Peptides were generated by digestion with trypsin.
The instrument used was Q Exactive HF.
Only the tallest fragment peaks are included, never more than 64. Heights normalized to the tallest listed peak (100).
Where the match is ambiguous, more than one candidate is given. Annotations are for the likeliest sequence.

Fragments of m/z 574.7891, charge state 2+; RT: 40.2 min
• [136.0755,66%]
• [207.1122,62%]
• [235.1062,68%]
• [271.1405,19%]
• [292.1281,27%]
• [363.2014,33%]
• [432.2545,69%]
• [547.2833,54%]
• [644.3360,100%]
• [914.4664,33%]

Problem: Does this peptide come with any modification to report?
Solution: Yes; deamidation on N7.

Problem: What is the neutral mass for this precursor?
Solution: It is 1147.564 Da, since (m/z − 1.00728) × 2 gives that value.

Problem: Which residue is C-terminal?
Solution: Arginine (R)

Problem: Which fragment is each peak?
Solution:
- y4, 432.2545
- y5 +N(deam), 547.2833
- y6 +P, 644.3360
- y9 +GVN, 914.4664
- b2 +YA, 235.1062
- b3 +G, 292.1281
- a2, 207.1122
- int GVN, 271.1405
- Y immonium, 136.0755

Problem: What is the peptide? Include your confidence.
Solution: YAGVNPN(deam)GSLR
Estimated confidence: very strong

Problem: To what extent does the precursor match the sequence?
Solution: The calculated value is m/z 574.7884, and the resulting error is +1.3 ppm.

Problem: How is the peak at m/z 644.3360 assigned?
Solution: Assignment for m/z 644.3360: y6, i.e. the last 6 residues (PNGSLR), charge 1+.

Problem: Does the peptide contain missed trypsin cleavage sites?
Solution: Count: 0.

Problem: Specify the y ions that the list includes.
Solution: y4, y5, y6 and y9.